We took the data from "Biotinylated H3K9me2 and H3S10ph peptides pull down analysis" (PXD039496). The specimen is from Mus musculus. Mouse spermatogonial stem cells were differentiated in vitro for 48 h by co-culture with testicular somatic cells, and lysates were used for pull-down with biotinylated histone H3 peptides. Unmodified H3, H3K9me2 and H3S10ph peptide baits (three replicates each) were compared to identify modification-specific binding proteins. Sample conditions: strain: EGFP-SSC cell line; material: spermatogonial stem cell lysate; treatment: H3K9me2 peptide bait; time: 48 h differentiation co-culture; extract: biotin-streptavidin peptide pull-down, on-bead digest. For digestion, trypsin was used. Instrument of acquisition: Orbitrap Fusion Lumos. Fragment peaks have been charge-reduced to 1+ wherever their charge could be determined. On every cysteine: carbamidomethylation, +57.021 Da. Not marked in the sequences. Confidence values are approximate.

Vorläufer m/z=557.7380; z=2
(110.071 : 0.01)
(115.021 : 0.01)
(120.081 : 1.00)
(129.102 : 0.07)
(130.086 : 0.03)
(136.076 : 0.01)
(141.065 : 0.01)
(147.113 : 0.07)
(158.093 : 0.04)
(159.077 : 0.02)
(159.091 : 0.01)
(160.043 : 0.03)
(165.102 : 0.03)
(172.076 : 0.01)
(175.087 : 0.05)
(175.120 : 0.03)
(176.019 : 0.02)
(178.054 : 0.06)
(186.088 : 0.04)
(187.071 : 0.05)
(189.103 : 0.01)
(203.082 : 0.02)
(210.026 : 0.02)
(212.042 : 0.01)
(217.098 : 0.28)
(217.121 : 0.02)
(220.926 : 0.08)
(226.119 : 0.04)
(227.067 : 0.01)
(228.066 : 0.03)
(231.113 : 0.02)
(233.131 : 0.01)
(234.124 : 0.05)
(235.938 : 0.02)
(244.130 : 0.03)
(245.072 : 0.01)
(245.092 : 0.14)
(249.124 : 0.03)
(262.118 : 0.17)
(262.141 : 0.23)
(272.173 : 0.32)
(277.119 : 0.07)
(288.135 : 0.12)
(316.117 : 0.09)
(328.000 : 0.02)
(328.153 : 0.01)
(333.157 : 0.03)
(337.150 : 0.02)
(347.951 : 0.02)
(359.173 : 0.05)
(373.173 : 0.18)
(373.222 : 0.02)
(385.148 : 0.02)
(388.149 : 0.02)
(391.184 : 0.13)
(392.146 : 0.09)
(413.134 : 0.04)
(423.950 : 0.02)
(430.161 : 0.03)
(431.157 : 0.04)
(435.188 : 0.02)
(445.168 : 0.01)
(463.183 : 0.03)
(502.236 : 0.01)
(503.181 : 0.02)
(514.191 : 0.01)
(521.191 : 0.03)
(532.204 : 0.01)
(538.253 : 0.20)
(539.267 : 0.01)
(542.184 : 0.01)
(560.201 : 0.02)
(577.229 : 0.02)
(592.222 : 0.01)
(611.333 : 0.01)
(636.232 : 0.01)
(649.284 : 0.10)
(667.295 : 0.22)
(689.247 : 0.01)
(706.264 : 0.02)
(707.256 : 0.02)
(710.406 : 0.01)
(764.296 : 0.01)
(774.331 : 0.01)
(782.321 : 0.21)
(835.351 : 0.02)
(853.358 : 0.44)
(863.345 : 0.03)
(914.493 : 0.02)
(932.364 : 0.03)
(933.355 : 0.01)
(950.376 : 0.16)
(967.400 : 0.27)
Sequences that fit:
#1 FNADEFEDK (almost certain)
PTMs: none
Molecular formula: C49H67N11O19
Theoretical neutral mass: 1113.4615 Da
Mass error: -0.0 ppm
Bonds covered: 8 of 8
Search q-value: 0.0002
Protein match: Large ribosomal subunit protein uL16-like (Rpl10l, P86048)
Location: 176-184
Precursor neutral mass: 1113.461 Da
Peak identities: imm F 120.081; y1-18 129.102; y1-17 130.086; y1 147.113; int. NA-28 158.093; int. AD-28 159.077; int. NA 186.088; int. AD 187.071; a2 234.124; y2-18 244.130; b2-17 245.092; int. EF-28 249.124; b2 262.118; y2 262.141; int. EF 277.119; int. ADE 316.117; b3 333.157; y3-18 373.173; y3 391.184; int. DEF 392.146; int. NADE 430.161; b4-17 431.157; int. ADEF 463.183; int. DEFE 521.191; y4 538.253; b5-17 560.201; b5 577.229; y5-18 649.284; y5 667.295; y6 782.321; y7-18 835.351; y7 853.358; y8-17 950.376; y8 967.400